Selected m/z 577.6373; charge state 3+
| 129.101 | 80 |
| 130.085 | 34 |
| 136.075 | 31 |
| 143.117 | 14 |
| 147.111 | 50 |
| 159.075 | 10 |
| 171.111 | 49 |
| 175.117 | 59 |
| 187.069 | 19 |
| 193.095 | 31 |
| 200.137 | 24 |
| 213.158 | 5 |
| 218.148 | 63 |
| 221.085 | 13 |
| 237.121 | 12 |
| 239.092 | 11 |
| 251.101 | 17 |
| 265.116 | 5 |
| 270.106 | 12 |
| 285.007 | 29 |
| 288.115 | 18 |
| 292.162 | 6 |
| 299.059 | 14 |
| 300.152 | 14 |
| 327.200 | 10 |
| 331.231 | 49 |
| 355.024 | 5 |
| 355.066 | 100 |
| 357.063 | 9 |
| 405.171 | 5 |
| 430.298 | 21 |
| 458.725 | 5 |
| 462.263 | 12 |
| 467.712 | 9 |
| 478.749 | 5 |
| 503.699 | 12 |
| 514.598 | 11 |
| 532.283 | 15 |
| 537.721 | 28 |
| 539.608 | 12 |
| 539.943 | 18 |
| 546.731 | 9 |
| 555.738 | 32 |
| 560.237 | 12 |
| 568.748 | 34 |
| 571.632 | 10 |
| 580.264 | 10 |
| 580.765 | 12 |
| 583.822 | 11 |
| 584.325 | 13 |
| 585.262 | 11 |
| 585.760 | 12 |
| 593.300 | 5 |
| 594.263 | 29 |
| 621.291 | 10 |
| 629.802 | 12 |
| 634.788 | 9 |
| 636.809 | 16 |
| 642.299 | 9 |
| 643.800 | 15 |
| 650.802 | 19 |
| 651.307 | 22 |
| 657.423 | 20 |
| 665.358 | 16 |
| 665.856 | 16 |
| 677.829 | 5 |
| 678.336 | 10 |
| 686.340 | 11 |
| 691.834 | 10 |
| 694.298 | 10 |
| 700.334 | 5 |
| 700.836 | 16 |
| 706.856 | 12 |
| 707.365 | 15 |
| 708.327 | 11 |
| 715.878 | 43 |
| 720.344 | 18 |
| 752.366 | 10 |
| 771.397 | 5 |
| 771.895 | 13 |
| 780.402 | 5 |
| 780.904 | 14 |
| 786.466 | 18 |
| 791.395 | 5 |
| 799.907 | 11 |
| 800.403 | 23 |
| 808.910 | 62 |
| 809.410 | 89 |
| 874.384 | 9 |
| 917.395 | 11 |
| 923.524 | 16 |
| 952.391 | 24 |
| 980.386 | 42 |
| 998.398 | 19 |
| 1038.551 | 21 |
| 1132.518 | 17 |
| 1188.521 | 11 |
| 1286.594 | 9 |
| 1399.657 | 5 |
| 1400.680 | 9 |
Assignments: y1 = 147.111, y2 = 218.148, y3 = 331.231, y4 = 430.298, y6 = 657.423, y7 = 786.466, y8 = 923.524, y8^2+ = 462.263, y9 = 1038.551, y10^2+ = 583.822, y11^2+ = 665.358, y12^2+ = 715.878, y13^2+ = 780.402, y14^2+ = 808.910, y14^3+ = 539.608, b2 = 171.111, b3 = 300.152, b10^2+ = 594.263, b11^2+ = 650.802, b12 = 1399.657, b12^2+ = 700.334, y1-18 = 129.101, y1-17 = 130.085, y2-18 = 200.137, y12-17^2+ = 707.365, y13-18^2+ = 771.397, y13-17^2+ = 771.895, y14-18^2+ = 799.907, y14-17^2+ = 800.403, b10-18^2+ = 585.262, b11-17^2+ = 642.299, b12-17^2+ = 691.834, a2 = 143.117, prec-17^3+ = 571.632, internal GET-18 = 270.106, internal GET = 288.115, internal NIV = 327.200, Imm-Y = 136.075, y14^3+ isotope = 539.943, y10^2+ isotope = 584.325, b10-18^2+ isotope = 585.760, b11^2+ isotope = 651.307, y11^2+ isotope = 665.856, b12^2+ isotope = 700.836, y13^2+ isotope = 780.904, y14^2+ isotope = 809.410
Best match: LGETYKDHENIVIAK as its M+1 isotope - good
Mods: none
Matched intensity: 56%
Backbone bonds with an ion: 14 of 14
Organism: Homo sapiens
Stretches of unproven order: none

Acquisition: The sample was taken from Homo sapiens. The peptides result from digestion with trypsin. The technique used to fragment the peptides was HCD.